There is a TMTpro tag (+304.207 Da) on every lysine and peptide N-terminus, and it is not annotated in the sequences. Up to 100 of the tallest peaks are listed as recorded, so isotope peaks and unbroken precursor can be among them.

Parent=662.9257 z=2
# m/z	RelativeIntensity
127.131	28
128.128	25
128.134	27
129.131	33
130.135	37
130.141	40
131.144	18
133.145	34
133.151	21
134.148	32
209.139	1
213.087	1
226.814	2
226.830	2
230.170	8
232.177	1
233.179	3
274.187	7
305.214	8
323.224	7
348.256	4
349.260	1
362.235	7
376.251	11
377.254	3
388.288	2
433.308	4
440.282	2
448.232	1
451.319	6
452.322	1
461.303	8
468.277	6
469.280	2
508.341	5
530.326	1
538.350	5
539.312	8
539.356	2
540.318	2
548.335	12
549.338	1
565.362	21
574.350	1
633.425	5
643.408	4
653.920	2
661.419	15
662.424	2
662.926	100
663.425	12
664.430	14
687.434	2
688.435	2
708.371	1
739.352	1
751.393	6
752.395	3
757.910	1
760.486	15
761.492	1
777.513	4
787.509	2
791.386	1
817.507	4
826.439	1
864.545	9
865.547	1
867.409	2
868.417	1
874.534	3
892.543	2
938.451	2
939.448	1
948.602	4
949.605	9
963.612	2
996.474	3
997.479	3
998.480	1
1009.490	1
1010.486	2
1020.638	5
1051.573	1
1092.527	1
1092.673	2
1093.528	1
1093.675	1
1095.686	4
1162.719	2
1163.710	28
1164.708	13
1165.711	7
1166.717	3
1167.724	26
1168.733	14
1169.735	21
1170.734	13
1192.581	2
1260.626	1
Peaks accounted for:
451.32,y1 +K
508.34,y2 +G
565.36,y3 +G
777.51,y5 +IV
864.55,y6 +S
963.61,y7 +V
362.24,b1 +G
461.30,b2 +V
548.34,b3 +S
760.49,b5 +IV
817.51,b6 +G
874.53,b7 +G
530.33,b3-H2O
643.41,b4-H2O
433.31,a2
653.92,prec-H2O++
662.93,prec++
305.21,tag ion
127.13,reporter ion
128.13,reporter ion
128.13,reporter ion
129.13,reporter ion
130.14,reporter ion
130.14,reporter ion
131.14,reporter ion
133.15,reporter ion
133.15,reporter ion
134.15,reporter ion
452.32,y1 isotope
549.34,b3 isotope
663.43,prec++ isotope
761.49,b5 isotope
865.55,y6 isotope
Peptide call: GVSIVGGK
Assignment confidence: 0.99
Molecular formula: C47[13C]14H107N11[15N]4O16; Error: -0.2 ppm; Matched intensity: 63%; Cleavages seen: 6 of 7; From protein: Putative pseudouridylate synthase (Bd3264, Q6MIA3); Residues: 133-140; Protein's organism: Bdellovibrio bacteriovorus; Observed mass: 1323.837 Da; Order taken from the database: I4-V5

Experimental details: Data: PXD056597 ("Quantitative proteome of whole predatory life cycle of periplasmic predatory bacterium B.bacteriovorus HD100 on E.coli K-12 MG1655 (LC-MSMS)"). The analysed material came from Bdellovibrio bacteriovorus HD100. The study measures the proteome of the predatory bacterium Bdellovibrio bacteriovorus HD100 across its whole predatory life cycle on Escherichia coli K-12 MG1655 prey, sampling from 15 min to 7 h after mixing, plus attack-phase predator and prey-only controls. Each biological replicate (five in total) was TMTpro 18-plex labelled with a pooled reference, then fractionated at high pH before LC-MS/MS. The sample: strain: HD100 and K-12 MG1655; material: cell pellet; genotype: wild type; medium: Ca/HEPES buffer. The peptides come from proteins digested with trypsin. Spectrometer: Orbitrap Fusion Lumos.